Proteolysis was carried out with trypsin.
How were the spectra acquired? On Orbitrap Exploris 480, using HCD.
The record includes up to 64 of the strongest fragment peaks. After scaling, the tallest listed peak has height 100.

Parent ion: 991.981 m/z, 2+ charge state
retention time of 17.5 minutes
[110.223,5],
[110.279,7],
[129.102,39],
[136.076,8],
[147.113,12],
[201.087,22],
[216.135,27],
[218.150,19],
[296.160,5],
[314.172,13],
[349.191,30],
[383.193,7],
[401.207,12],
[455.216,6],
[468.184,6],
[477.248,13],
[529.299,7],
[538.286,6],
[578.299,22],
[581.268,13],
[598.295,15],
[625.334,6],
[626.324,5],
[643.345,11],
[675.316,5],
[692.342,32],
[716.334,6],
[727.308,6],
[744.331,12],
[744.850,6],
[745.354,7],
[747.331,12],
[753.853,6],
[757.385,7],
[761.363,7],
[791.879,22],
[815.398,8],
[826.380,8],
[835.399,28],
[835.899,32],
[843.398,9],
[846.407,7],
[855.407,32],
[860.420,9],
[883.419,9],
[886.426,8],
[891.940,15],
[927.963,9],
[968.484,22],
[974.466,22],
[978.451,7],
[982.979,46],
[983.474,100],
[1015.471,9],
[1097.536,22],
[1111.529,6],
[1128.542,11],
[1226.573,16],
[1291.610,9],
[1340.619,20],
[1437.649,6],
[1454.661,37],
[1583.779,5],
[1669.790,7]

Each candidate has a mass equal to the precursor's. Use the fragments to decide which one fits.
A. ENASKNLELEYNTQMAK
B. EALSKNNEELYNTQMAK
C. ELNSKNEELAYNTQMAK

EALSKNNEELYNTQMAK, labeled B.

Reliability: 0.99
Ion assignments:
ion	m/z
y1-H2O	129.102
immonium Y	136.076
y1	147.113
b2	201.087
internal SK	216.135
y2	218.150
b3-H2O	296.160
b3	314.172
y3	349.191
b4-H2O	383.193
b4	401.207
y4	477.248
b5	529.299
y5	578.299
b6-H2O	625.334
b6-NH3	626.324
b6	643.345
y6-NH3	675.316
y6	692.342
b13-H2O^2+	744.850
b13-NH3^2+	745.354
b13^2+	753.853
b7	757.385
y13^2+	791.879
y14^2+	835.399
y14^2+ iso1	835.899
y7	855.407
b15^2+	883.419
b8	886.426
y15^2+	891.940
y8	968.484
parent-H2O^2+	982.979
parent-NH3^2+	983.474
b9	1015.471
y9	1097.536
b10-NH3	1111.529
b10	1128.542
y10	1226.573
b11	1291.610
y11	1340.619
y12-NH3	1437.649
y12	1454.661
y14	1669.790